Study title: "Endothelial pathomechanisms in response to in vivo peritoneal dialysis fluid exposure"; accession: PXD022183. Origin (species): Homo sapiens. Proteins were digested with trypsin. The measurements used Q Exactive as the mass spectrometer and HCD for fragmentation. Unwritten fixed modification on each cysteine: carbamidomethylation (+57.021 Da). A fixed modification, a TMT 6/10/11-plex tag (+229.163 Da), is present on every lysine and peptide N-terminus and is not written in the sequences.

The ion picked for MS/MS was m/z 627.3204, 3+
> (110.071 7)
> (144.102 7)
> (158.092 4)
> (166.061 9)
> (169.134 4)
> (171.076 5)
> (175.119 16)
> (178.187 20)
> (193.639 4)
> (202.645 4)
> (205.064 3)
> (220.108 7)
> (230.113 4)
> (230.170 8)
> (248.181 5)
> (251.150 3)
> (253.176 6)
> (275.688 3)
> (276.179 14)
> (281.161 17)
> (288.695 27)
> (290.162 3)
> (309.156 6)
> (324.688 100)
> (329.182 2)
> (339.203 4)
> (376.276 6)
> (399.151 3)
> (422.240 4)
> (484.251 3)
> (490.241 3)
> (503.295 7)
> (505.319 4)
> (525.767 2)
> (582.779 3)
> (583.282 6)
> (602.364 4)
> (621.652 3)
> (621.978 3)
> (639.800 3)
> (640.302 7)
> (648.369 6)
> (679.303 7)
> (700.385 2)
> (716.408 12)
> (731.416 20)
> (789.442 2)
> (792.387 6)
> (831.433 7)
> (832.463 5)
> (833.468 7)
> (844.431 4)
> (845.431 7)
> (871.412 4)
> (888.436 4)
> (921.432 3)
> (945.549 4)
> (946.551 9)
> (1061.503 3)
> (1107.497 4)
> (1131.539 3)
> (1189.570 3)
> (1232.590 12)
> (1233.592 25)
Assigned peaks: 175.119 y1, 503.295 y4, 602.364 y5, 716.408 y6, 831.433 y7, 1131.539 y10, 1232.590 y11, 193.639 b1 2+, 648.369 b3, 324.688 b3 2+, 582.779 b8 2+, 639.800 b9 2+, 158.092 y1-NH3, 621.652 prec-NH3 3+, 230.113 TQ internal, 329.182 VTQ internal, 230.170 intact tag
Plausible peptides:
1) RFN[+0.9840]TANDDNVTQVR | high
Modified residues: deamidation on N3
Elemental formula: C75[13C]4H127N24[15N]O28
Calculated monoisotopic mass: 1878.9387 Da
Mass error: +0.4 ppm
Matched intensity: 39%
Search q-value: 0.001
Organism: Homo sapiens
Neutral mass: 1878.939 Da